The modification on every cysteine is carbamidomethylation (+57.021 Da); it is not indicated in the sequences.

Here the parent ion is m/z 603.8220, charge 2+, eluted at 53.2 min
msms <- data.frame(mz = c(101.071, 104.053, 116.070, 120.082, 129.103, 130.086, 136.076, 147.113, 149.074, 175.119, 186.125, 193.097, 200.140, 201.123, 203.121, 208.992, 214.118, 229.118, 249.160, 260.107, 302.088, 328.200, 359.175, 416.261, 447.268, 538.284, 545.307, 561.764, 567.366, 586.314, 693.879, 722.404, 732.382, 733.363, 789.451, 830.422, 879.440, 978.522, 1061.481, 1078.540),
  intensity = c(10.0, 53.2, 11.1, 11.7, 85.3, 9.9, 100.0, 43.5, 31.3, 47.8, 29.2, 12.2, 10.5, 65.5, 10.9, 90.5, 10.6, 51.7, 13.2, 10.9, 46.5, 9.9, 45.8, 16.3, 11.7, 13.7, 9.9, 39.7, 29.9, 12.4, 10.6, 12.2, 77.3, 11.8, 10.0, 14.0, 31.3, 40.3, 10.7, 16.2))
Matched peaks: 101.071 (immonium Q), 120.082 (immonium F), 175.119 (y(1)), 200.140 (b(2)), 328.200 (b(3)), 732.382 (y(7)), 879.440 (y(8)), 1078.540 (y(10))
Best match: KAQFPFAANGR
Assignment confidence: 0.99
Modifications: none; Calculated mass: 1205.6305 Da; Precursor error: -0.9 ppm; Intensity explained: 18%; Bonds covered: 5 of 10; Order not shown by the fragments: P5-G10

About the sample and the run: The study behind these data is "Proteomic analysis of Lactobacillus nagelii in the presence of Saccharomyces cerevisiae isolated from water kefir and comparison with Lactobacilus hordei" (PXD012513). Conditions of this sample: organism: Liquorilactobacillus hordei; strain: TMW 1.1822; material: whole culture cells; treatment: none (single culture); time: 10 hour; medium: water kefir medium. Proteolysis: trypsin. MS instrument: Q Exactive HF | fragmentation: HCD.